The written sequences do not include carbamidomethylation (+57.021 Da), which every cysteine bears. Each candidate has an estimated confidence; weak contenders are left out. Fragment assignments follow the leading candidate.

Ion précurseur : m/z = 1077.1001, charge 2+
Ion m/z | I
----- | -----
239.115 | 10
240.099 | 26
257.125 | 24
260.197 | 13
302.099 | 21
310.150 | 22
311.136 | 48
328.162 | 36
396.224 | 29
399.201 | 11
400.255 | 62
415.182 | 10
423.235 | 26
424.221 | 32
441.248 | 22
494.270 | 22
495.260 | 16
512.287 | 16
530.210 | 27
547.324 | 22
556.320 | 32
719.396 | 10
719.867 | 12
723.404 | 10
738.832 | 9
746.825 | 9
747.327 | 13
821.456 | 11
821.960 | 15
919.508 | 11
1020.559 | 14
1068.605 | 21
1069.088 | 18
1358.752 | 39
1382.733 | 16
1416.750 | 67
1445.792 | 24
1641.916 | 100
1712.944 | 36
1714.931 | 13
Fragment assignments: 260.197 = y2, 719.396 = y6, 919.508 = y8, 1358.752 = y12, 1445.792 = y13, 723.404 = y13(2+), 1641.916 = y15, 821.456 = y15(2+), 1712.944 = y16, 257.125 = b2, 328.162 = b3, 441.248 = b4, 512.287 = b5, 1020.559 = b10, 239.115 = b2-H2O, 240.099 = b2-NH3, 310.150 = b3-H2O, 311.136 = b3-NH3, 423.235 = b4-H2O, 424.221 = b4-NH3, 494.270 = b5-H2O, 495.260 = b5-NH3, 821.960 = y15(2+)+i
Peptide: QQAIAPVSPQITSLTDKDIK (99%)
Elemental formula: C94H161N25O32; Calculated monoisotopic mass: 2152.1739 Da; Matched intensity: 60%; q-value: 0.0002; Stretches of unproven order: P6-V7, P9-Q10, I11-T12, S13-L14, T15-D18, I19-K20

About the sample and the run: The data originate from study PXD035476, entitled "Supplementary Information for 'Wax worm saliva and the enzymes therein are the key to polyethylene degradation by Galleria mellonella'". The origin of the sample is Galleria mellonella. Recorded for this sample: material: saliva; time: larva; medium: beeswax. Proteins were digested with trypsin. The mass spectrometer used for acquisition was Q Exactive HF.